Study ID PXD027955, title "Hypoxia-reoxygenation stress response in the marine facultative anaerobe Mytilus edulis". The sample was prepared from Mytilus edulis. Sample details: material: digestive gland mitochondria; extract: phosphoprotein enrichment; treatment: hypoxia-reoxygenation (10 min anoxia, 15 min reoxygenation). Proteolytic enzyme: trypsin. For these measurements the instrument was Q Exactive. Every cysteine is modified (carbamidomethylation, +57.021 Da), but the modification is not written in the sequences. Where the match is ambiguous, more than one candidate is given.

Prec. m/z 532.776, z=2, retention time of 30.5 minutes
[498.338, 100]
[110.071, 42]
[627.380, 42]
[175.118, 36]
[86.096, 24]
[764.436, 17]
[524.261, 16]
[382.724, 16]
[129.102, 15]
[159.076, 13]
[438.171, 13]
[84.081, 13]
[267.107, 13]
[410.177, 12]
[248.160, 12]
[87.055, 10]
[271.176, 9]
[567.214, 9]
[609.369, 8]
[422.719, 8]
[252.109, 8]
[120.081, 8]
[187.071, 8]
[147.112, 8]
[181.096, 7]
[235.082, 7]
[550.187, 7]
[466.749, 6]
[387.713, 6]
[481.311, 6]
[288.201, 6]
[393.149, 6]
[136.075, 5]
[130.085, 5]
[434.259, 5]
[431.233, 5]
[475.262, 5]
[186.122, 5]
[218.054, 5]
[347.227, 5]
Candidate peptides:
- DANHEPILR: 0.99
PTMs: none | Molecular formula: C45H73N15O15 | Monoisotopic mass: 1063.5411 Da | Share of listed intensity explained: 78% | Cleavages seen: 7 of 8 | From protein: Phospholipid scramblase (MEDL_26942, A0A8S3S7P0) | Taxon: Mytilus edulis | Precursor neutral mass: 1063.537 Da | Stretches of unproven order: P6-I7
Explained peaks:
[498.338, 100] y4
[110.071, 42] H immonium
[627.380, 42] y5
[175.118, 36] y1
[86.096, 24] L/I immonium
[764.436, 17] y6
[524.261, 16] precursor-NH3++
[382.724, 16] y6++
[129.102, 15] none
[159.076, 13] a2
[438.171, 13] b4
[84.081, 13] none
[267.107, 13] HE internal
[410.177, 12] a4
[248.160, 12] none
[87.055, 10] N immonium
[271.176, 9] y2-NH3
[567.214, 9] b5
[609.369, 8] y5-H2O
[422.719, 8] none
[252.109, 8] NH internal
[120.081, 8] none
[187.071, 8] b2
[147.112, 8] none
[181.096, 7] none
[235.082, 7] none
[550.187, 7] b5-NH3
[466.749, 6] y8-NH3++
[387.713, 6] none
[481.311, 6] y4-NH3
[288.201, 6] y2
[393.149, 6] none
[136.075, 5] none
[130.085, 5] none
[434.259, 5] none
[431.233, 5] y7-NH3++
[475.262, 5] y8++
[186.122, 5] none
[218.054, 5] none
[347.227, 5] none